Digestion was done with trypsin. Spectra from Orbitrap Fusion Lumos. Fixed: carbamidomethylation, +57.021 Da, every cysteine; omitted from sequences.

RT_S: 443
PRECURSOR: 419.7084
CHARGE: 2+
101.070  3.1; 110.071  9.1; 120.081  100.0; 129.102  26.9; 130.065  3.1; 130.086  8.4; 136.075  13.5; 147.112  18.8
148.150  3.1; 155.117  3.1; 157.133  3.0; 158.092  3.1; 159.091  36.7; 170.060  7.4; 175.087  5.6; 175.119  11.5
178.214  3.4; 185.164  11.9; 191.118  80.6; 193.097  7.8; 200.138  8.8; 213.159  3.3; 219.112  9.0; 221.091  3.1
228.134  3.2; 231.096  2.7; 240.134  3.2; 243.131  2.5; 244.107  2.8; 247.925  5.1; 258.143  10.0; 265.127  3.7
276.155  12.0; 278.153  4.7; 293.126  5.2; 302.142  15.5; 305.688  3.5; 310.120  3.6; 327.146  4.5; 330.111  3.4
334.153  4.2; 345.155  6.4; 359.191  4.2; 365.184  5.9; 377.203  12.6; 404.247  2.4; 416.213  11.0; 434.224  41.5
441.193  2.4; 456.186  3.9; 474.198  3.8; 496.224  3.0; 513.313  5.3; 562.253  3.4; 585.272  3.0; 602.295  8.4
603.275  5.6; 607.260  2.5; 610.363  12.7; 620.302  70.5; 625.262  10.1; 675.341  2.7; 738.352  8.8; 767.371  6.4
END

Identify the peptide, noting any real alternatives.
AFWGTEK
Assignment confidence: near certain, 99%

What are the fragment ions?
mz,ion
147.112,y1
276.155,y2
377.203,y3
434.224,y4
620.302,y5
767.371,y6
219.112,b2
129.102,y1-H2O
130.086,y1-NH3
258.143,y2-H2O
359.191,y3-H2O
416.213,y4-H2O
602.295,y5-H2O
603.275,y5-NH3
302.142,y5-NH3^2+
191.118,a2
231.096,internal-TE
244.107,internal-WG
327.146,internal-WGT-H2O
334.153,internal-FW
345.155,internal-WGT
474.198,internal-WGTE
120.081,immonium F
159.091,immonium W

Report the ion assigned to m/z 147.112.
Peak at m/z 147.112, assigned y1: the last residue (K), charge 1+.

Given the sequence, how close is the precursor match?
The calculated value is m/z 419.7083, and the resulting error is +0.2 ppm.

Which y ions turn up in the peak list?
y1, y2, y3, y4, y5 and y6.